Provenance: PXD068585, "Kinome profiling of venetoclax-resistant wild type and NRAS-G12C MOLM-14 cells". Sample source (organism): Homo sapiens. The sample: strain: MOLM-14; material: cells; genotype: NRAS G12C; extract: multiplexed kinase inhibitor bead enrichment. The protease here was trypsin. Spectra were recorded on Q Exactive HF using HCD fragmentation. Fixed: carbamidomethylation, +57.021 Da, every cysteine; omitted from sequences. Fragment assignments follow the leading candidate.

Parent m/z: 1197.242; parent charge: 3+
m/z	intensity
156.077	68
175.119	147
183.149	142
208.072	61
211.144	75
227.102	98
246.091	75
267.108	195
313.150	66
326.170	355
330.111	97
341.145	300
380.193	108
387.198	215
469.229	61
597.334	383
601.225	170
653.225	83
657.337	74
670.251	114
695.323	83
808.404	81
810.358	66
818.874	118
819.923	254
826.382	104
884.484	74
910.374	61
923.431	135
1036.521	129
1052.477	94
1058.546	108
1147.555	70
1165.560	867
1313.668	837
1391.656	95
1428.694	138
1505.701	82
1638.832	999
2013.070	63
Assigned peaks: 175.119 y1, 387.198 y3, 597.334 y5, 884.484 y8, 1058.546 y10, 1313.668 y13, 657.337 y13++, 1428.694 y14, 1638.832 y16, 819.923 y16++, 211.144 b2, 695.323 b6, 808.404 b7, 923.431 b8, 1036.521 b9, 1165.560 b10, 1391.656 b12, 1505.701 b13, 1147.555 b10-H2O, 183.149 a2, 227.102 int. PE, 246.091 int. NM, 326.170 int. PLD, 341.145 int. PEN, 469.229 int. PEEL, 601.225 int. PENME
Ranking: {"LPEPEELDLEPENMESVPLDPSASSSSLPLPDR": "98%"}
Mods: none; Chemical formula: C154H245N37O59S; Intensity explained: 82%; Protein match: Insulin-like growth factor 1 receptor (IGF1R, P08069); Location: 1287-1319; Precursor neutral mass: 3588.704 Da